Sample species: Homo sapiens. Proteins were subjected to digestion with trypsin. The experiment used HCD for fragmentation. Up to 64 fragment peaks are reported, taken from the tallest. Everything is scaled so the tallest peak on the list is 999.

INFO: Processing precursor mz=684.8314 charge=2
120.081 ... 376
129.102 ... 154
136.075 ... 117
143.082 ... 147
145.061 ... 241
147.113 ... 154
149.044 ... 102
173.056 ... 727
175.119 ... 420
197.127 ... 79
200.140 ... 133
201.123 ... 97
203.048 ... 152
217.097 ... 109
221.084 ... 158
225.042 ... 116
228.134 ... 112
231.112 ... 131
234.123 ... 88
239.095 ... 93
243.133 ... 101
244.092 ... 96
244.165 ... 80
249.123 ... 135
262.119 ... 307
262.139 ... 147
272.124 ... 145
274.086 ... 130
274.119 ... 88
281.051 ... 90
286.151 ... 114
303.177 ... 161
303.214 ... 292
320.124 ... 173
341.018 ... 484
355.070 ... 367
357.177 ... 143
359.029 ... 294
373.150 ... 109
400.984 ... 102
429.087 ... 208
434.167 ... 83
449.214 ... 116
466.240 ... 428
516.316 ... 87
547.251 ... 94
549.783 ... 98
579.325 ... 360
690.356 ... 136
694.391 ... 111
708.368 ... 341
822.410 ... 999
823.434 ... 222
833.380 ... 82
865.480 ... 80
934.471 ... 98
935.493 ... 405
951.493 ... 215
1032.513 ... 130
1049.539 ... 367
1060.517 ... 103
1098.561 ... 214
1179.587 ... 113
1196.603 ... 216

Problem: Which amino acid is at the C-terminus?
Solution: Arginine, i.e. R.

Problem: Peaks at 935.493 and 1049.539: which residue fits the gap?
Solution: Gap 114.046: asparagine (N), residue mass 114.043.

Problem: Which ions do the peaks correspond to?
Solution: 120.081 (imm. F) | 136.075 (imm. Y) | 145.061 (a1) | 173.056 (b1) | 175.119 (y1) | 200.140 (int NL-CO) | 228.134 (int NL) | 234.123 (int FN-CO) | 243.133 (int EL) | 244.092 (int NE) | 262.119 (int FN) | 286.151 (y2-NH3) | 303.177 (y2) | 320.124 (b2) | 357.177 (int LNE) | 434.167 (b3) | 449.214 (y3-NH3) | 466.240 (y3) | 547.251 (b4) | 579.325 (y4) | 690.356 (y5-H2O) | 708.368 (y5) | 822.410 (y6) | 935.493 (y7) | 1032.513 (y8-NH3) | 1049.539 (y8) | 1179.587 (y9-NH3) | 1196.603 (y9)

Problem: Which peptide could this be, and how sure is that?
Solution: [Carbamyl]-EFNLNELYQR
Chance of being right: 99%

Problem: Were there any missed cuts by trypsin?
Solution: It has none.